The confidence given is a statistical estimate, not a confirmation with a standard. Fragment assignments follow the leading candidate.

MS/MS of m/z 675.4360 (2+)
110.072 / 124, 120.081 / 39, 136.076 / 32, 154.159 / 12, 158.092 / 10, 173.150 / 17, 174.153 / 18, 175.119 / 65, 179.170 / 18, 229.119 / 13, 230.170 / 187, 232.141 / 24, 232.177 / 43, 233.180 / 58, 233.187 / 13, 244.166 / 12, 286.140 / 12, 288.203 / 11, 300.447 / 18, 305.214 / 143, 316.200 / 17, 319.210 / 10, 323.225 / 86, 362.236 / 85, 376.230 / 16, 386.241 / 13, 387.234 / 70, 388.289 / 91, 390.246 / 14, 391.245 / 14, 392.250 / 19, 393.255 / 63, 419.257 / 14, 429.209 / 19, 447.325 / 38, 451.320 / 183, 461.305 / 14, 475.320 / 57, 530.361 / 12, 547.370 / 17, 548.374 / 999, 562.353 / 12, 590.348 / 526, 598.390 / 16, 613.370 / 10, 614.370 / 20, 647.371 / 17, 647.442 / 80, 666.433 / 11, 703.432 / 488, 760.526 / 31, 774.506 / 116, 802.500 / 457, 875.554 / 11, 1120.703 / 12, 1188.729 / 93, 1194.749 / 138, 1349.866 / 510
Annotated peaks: 229.119 [DI internal], 305.214 [intact tag], 447.325 [a2], 451.320 [y1], 475.320 [b2], 530.361 [y2-H2O], 548.374 [y2], 562.353 [a3], 590.348 [b3], 647.442 [y3], 666.433 [prec-H2O++], 703.432 [b4], 760.526 [y4], 774.506 [a5], 802.500 [b5], 875.554 [y5], 1349.866 [prec]
Rank 1: [TMTpro]-AVDIVPK[TMTpro] (strong, 90%)
Mods: a TMTpro tag on the N-terminus and a TMTpro tag on K7; Molecular formula: C50[13C]14H110N10[15N]4O16; Theoretical neutral mass: 1348.8575 Da; Backbone bonds with an ion: 5 of 6; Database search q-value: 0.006; Measured neutral mass: 1348.857 Da; Residues the ladder does not order: A1-V2

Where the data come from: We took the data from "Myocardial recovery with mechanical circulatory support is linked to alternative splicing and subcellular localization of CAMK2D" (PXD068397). The sample is from Homo sapiens. Proteolysis: trypsin. Acquired on Q Exactive HF-X. Fragment peaks have been charge-reduced to 1+ wherever their charge could be determined.